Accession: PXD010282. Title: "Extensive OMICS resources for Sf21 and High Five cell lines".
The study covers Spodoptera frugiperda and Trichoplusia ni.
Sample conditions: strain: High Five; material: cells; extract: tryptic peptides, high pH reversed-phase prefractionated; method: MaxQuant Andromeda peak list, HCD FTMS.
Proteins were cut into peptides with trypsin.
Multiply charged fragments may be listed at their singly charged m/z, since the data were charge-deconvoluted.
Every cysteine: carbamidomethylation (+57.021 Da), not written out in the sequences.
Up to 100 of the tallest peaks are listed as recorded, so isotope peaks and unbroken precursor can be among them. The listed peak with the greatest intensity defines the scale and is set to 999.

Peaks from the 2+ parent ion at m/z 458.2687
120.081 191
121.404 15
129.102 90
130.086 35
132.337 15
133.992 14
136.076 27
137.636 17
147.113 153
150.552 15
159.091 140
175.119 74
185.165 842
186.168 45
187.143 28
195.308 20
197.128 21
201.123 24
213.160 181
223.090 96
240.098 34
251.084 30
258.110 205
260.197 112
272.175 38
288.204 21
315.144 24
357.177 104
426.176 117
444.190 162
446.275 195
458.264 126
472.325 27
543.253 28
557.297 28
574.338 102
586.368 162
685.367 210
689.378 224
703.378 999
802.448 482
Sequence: LVEQWLK
Reliability: 0.85
Runners-up: IVEQWIK (0.10)
These differ only by I and L, which have the same mass.
PTMs: none | Formula: C44H70N10O11 | Theoretical neutral mass: 914.5226 Da | Precursor mass error: +0.3 ppm | Order not fixed by the main ion series: none
Interpreted peaks (top candidate): {"129.102": "y1-H2O", "130.086": "y1-NH3", "147.113": "y1", "159.091": "immonium W", "185.165": "a2", "186.168": "a2 isotope", "213.160": "b2", "240.098": "int. EQ-H2O", "258.110": "int. EQ", "260.197": "y2", "315.144": "int. QW", "357.177": "int. VEQ", "426.176": "int. EQW-H2O", "444.190": "int. EQW", "446.275": "y3", "543.253": "int. VEQW", "574.338": "y4", "685.367": "y5-H2O", "703.378": "y5", "802.448": "y6"}